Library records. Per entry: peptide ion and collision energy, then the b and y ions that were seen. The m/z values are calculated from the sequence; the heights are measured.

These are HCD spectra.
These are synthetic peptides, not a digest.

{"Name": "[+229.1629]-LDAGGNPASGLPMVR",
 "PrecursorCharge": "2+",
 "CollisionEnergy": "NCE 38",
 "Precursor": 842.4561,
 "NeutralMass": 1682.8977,
 "ms2": [[175.119,35,"y(1)"],[274.187,4,"y(2)"],[343.254,30,"b(1)"],[405.228,3,"y(3)"],[458.281,100,"b(2)"],[502.281,28,"y(4)"],[529.318,16,"b(3)"],[586.340,11,"b(4)"],[615.365,6,"y(5)"],[643.361,15,"b(5)"],[672.386,10,"y(6)"],[757.404,56,"b(6)"],[759.418,11,"y(7)"],[830.455,3,"y(8)"],[854.457,3,"b(7)"],[925.494,8,"b(8)"],[927.508,33,"y(9)"],[1012.526,5,"b(9)"],[1041.551,5,"y(10)"],[1069.548,21,"b(10)"],[1098.572,6,"y(11)"],[1155.594,17,"y(12)"],[1182.632,18,"b(11)"],[1226.631,67,"y(13)"],[1341.658,27,"y(14)"]]}

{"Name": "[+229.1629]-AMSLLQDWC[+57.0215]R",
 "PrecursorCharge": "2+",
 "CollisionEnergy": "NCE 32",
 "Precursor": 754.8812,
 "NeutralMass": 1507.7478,
 "ms2": [[175.119,23,"y(1)"],[301.207,28,"b(1)"],[335.150,6,"y(2)"],[432.248,17,"b(2)"],[519.280,18,"b(3)"],[521.229,100,"y(3)"],[632.364,31,"b(4)"],[636.256,6,"y(4)"],[745.448,29,"b(5)"],[764.314,8,"y(5)"],[873.507,15,"b(6)"],[877.398,11,"y(6)"],[988.534,80,"b(7)"],[990.483,6,"y(7)"],[1077.515,17,"y(8)"],[1174.613,6,"b(8)"],[1208.555,20,"y(9)"]]}

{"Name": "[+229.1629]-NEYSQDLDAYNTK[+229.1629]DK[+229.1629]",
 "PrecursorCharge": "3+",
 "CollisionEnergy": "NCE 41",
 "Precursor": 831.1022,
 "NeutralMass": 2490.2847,
 "ms2": [[344.213,39,"b(1)"],[376.276,100,"y(1)"],[424.784,6,"y(3)++"],[473.256,88,"b(2)"],[475.308,8,"y(4)++"],[491.303,25,"y(2)"],[532.329,7,"y(5)++"],[613.861,7,"y(6)++"],[636.319,46,"b(3)"],[649.379,30,"y(7)++"],[723.351,21,"b(4)"],[763.435,9,"y(9)++"],[820.948,4,"y(10)++"],[848.561,4,"y(3)"],[851.410,15,"b(5)"],[949.608,6,"y(4)"],[966.437,45,"b(6)"],[1063.651,7,"y(5)"],[1194.548,18,"b(8)"],[1226.714,7,"y(6)"]]}

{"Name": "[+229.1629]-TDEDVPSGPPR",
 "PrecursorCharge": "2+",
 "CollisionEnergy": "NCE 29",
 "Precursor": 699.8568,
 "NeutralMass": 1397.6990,
 "ms2": [[331.218,5,"b(1)"],[369.224,3,"y(3)"],[426.246,2,"y(4)"],[446.245,22,"b(2)"],[575.287,5,"b(3)"],[610.331,15,"y(6)"],[690.314,100,"b(4)"],[709.399,95,"y(7)"],[789.383,22,"b(5)"],[824.426,6,"y(8)"],[953.469,14,"y(9)"],[973.468,5,"b(7)"],[1030.489,11,"b(8)"],[1068.496,6,"y(10)"]]}

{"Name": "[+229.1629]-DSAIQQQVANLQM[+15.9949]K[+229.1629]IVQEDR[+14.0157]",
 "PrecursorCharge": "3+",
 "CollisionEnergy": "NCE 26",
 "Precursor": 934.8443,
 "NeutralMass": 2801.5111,
 "ms2": [[189.135,100,"y(1)"],[304.162,38,"y(2)"],[345.197,34,"b(1)"],[432.229,11,"b(2)"],[503.266,15,"b(3)"],[561.263,10,"y(4)"],[616.350,25,"b(4)"],[660.331,10,"y(5)"],[703.387,8,"y(9)++"],[744.409,20,"b(5)"],[816.951,7,"y(11)++"],[852.469,13,"y(12)++"],[872.468,9,"b(6)"],[1015.559,9,"b(14)++"],[1094.091,9,"y(16)++"],[1186.152,9,"y(18)++"],[1250.186,12,"b(18)++"],[1307.699,10,"b(19)++"]]}

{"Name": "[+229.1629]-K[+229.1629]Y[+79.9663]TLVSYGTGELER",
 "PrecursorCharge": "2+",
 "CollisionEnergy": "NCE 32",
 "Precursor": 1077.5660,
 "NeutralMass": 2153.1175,
 "ms2": [[175.119,100,"y(1)"],[304.162,12,"y(2)"],[417.246,45,"y(3)"],[546.288,12,"y(4)"],[587.428,35,"b(1)"],[603.310,23,"y(5)"],[704.357,8,"y(6)"],[761.379,34,"y(7)"],[830.458,15,"b(2)"],[869.447,25,"b(11)++"],[924.442,23,"y(8)"],[925.989,18,"b(12)++"],[931.505,8,"b(3)"],[990.510,41,"b(13)++"],[1011.474,64,"y(9)"],[1044.589,29,"b(4)"],[1110.543,23,"y(10)"],[1143.658,49,"b(5)"],[1324.674,13,"y(12)"],[1567.704,10,"y(13)"],[1737.886,12,"b(11)"],[1980.013,21,"b(13)"]]}

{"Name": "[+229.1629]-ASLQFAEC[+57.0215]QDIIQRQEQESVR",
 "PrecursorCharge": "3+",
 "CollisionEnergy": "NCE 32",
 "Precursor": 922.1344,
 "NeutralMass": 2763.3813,
 "ms2": [[175.119,40,"y(1)"],[301.207,20,"b(1)"],[361.219,20,"y(3)"],[629.382,20,"b(4)"],[693.378,100,"y(11)++"],[894.937,20,"y(14)++"],[976.530,20,"b(7)"]]}

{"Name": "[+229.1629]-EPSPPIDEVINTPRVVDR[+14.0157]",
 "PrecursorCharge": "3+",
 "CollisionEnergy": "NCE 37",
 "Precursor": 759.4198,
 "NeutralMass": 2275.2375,
 "ms2": [[189.135,92,"y(1)"],[304.162,2,"y(2)"],[359.213,100,"b(1)"],[378.230,6,"y(6)++"],[403.230,2,"y(3)"],[428.754,3,"y(7)++"],[456.266,6,"b(2)"],[485.775,2,"y(8)++"],[502.298,4,"y(4)"],[542.317,3,"y(9)++"],[543.298,35,"b(3)"],[591.851,13,"y(10)++"],[656.373,31,"y(11)++"],[713.886,3,"y(12)++"],[755.452,1,"y(6)"],[818.954,7,"y(14)++"],[850.487,5,"b(6)"],[867.481,17,"y(15)++"],[910.997,4,"y(16)++"],[937.515,4,"b(15)++"],[959.523,39,"y(17)++"],[965.514,10,"b(7)"],[1044.562,11,"b(17)++"],[1094.557,8,"b(8)"],[1193.625,3,"b(9)"]]}

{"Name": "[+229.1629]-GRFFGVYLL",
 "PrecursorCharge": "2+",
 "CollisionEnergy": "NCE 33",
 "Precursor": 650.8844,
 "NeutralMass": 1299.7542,
 "ms2": [[132.102,6,"y(1)"],[245.186,23,"y(2)"],[369.218,3,"b(4)++"],[397.729,6,"b(5)++"],[408.249,2,"y(3)"],[443.293,3,"b(2)"],[447.263,22,"b(6)++"],[528.795,100,"b(7)++"],[585.337,83,"b(8)++"],[794.451,2,"b(5)"],[893.519,11,"b(6)"],[1056.583,15,"b(7)"],[1169.667,2,"b(8)"]]}

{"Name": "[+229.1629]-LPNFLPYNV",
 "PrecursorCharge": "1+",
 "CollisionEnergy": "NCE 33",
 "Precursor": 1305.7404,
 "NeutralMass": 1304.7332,
 "ms2": [[232.129,10,"y(2)"],[343.254,100,"b(1)"],[395.193,3,"y(3)"],[440.307,4,"b(2)"],[492.245,36,"y(4)"],[554.350,21,"b(3)"],[605.329,4,"y(5)"],[701.418,79,"b(4)"],[814.502,53,"b(5)"],[911.555,1,"b(6)"],[963.493,2,"y(8)"]]}

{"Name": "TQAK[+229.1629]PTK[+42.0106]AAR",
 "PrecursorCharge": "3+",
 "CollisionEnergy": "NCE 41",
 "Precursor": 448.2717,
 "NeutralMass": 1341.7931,
 "ms2": [[175.119,33,"y(1)"],[230.114,52,"b(2)"],[246.156,7,"y(2)"],[301.151,8,"b(3)"],[317.193,11,"y(3)"],[343.203,12,"y(6)++"],[487.299,15,"y(4)"],[521.832,14,"y(7)++"],[557.351,31,"y(8)++"],[588.346,24,"y(5)"],[658.409,3,"b(4)"],[685.399,100,"y(6)"]]}

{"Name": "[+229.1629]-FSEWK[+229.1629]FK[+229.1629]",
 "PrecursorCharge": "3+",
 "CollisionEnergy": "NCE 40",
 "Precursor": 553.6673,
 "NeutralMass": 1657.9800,
 "ms2": [[376.276,82,"y(1)"],[377.239,59,"b(1)"],[440.805,13,"y(3)++"],[464.271,33,"b(2)"],[523.344,100,"y(2)"],[533.844,50,"y(4)++"],[568.829,25,"b(5)++"],[593.313,80,"b(3)"],[598.366,16,"y(5)++"],[641.882,56,"y(6)++"],[779.393,31,"b(4)"],[880.602,12,"y(3)"],[1066.681,7,"y(4)"],[1136.651,2,"b(5)"],[1282.756,4,"y(6)"],[1283.719,3,"b(6)"]]}

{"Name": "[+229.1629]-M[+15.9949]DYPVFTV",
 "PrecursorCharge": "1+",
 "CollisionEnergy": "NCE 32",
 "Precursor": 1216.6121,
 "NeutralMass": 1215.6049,
 "ms2": [[219.134,2,"y(2)"],[366.202,8,"y(3)"],[377.206,17,"b(1)"],[492.233,100,"b(2)"],[562.324,21,"y(5)"],[655.296,79,"b(3)"],[725.387,8,"y(6)"],[752.349,20,"b(4)"],[851.417,28,"b(5)"],[998.485,15,"b(6)"],[1099.533,5,"b(7)"]]}

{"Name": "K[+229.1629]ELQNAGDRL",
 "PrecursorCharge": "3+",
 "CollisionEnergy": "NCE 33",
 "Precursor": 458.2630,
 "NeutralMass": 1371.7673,
 "ms2": [[132.102,2,"y(1)"],[244.158,2,"b(2)++"],[288.203,10,"y(2)"],[300.700,2,"b(3)++"],[364.729,2,"b(4)++"],[403.230,4,"y(3)"],[457.269,4,"b(6)++"],[460.251,34,"y(4)"],[487.308,100,"b(2)"],[531.289,26,"y(5)"],[600.392,34,"b(3)"],[645.331,56,"y(6)"],[728.450,6,"b(4)"],[773.390,10,"y(7)"]]}